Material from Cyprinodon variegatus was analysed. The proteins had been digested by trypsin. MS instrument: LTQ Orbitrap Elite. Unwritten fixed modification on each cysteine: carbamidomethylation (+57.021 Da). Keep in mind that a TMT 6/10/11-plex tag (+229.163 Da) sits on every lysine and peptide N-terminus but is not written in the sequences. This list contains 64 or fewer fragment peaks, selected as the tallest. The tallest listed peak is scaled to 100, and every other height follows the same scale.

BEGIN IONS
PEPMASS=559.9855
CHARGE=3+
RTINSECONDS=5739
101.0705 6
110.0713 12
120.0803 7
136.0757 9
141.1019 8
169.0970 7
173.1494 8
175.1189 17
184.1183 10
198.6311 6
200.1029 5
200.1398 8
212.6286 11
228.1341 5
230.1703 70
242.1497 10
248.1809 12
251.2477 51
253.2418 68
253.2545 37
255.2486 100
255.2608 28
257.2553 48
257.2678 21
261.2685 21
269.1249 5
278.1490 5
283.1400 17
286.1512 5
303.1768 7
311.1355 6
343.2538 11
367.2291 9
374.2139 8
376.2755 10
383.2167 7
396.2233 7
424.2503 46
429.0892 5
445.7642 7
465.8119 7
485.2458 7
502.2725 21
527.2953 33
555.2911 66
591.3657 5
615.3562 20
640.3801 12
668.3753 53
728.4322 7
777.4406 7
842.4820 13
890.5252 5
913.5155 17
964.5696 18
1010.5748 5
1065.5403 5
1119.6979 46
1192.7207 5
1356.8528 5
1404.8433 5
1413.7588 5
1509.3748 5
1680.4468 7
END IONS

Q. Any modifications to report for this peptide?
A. No.

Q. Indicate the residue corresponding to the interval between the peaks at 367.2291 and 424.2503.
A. The residue matching the gap of 57.0212 is glycine (G), residue mass 57.0215.

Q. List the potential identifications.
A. HGMLPANLLQAQR
Conf.: near certain

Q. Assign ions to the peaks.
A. 101.0705 -> immonium Q, 110.0713 -> immonium H, 175.1189 -> y1, 184.1183 -> b1^2+, 212.6286 -> b2^2+, 230.1703 -> whole tag, 278.1490 -> b3^2+, 283.1400 -> int. PAN, 286.1512 -> y2-NH3, 303.1768 -> y2, 367.2291 -> b1, 374.2139 -> y3, 383.2167 -> b5^2+, 396.2233 -> int. LPAN, 424.2503 -> b2, 485.2458 -> y4-NH3, 502.2725 -> y4, 527.2953 -> a3, 555.2911 -> b3, 615.3562 -> y5, 640.3801 -> a4, 668.3753 -> b4, 842.4820 -> y7, 913.5155 -> y8, 1010.5748 -> y9